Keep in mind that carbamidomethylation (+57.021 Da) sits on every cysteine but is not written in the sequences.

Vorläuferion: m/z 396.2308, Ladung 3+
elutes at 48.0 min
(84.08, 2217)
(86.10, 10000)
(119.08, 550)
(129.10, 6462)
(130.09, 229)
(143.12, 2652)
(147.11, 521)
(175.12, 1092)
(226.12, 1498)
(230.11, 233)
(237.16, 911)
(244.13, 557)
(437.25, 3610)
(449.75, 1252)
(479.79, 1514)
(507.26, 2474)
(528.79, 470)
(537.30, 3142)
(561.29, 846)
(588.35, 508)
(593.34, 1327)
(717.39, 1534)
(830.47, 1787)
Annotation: 84.08: imm K-NH3, 86.10: imm L/I, 129.10: y1-H2O, 130.09: y1-NH3, 147.11: y1, 237.16: y4(2+), 244.13: int DK, 479.79: y8(2+), 537.30: y9(2+), 588.35: y5, 717.39: y6, 830.47: y7
Proposed sequence: IDKLEDGRLK (prob. 99%)
PTMs: none
Precursor error: -1.0 ppm
Share of listed intensity explained: 65%
Precursor neutral mass: 1185.671 Da

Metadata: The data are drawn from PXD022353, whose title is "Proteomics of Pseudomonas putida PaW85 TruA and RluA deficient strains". The sample was sourced from Pseudomonas putida KT2440. The digestion used trypsin. The instrument was LTQ Orbitrap XL.